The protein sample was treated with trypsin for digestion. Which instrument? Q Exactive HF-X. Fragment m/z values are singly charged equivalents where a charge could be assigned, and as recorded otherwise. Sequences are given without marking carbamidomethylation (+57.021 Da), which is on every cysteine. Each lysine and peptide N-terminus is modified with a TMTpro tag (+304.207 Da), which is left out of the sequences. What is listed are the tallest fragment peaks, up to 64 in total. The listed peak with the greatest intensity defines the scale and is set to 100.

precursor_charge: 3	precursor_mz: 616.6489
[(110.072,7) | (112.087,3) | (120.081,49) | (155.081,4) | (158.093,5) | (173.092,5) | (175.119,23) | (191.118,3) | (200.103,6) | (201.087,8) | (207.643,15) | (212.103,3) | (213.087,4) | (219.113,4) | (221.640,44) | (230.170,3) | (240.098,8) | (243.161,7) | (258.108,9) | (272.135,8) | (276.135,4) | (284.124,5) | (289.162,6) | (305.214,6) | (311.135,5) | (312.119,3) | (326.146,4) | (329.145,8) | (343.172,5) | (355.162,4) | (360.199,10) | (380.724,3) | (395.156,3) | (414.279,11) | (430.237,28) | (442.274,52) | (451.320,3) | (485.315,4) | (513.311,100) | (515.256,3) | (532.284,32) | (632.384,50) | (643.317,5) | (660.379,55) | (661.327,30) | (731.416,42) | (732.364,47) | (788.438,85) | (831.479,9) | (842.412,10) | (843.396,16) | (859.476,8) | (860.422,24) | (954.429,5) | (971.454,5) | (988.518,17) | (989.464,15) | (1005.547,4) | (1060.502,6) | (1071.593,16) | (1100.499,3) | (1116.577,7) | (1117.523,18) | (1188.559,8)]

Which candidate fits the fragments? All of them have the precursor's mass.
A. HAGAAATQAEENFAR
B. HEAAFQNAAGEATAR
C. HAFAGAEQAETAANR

The answer is C. Compare the matched b and y ions: 4 for A, 5 for B and 21 for C.

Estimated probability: 0.99
Marked peaks: 110.072 [H immonium] | 112.087 [R-NH3 immonium] | 120.081 [F immonium] | 155.081 [internal-TA-H2O] | 158.093 [y1-NH3] | 173.092 [internal-TA] | 175.119 [y1] | 191.118 [internal-AF-CO] | 200.103 [internal-QA] | 201.087 [internal-AE] | 219.113 [internal-AF] | 221.640 [b1^2] | 240.098 [internal-EQ-H2O] | 258.108 [internal-EQ] | 272.135 [y2-NH3] | 276.135 [internal-FAG] | 289.162 [y2] | 305.214 [whole tag] | 311.135 [internal-AEQ-H2O] | 329.145 [internal-AEQ] | 343.172 [y3-NH3] | 360.199 [y3] | 414.279 [a1] | 430.237 [b6^2] | 442.274 [b1] | 485.315 [a2] | 513.311 [b2] | 515.256 [y5-NH3] | 532.284 [y5] | 632.384 [a3] | 643.317 [y6-H2O] | 660.379 [b3] | 661.327 [y6] | 731.416 [b4] | 732.364 [y7] | 788.438 [b5] | 831.479 [a6] | 842.412 [y8-H2O] | 843.396 [y8-NH3] | 859.476 [b6] | 860.422 [y8] | 971.454 [y9-H2O] | 988.518 [b7] | 989.464 [y9] | 1060.502 [y10] | 1100.499 [y11-NH3] | 1116.577 [b8] | 1117.523 [y11] | 1188.559 [y12]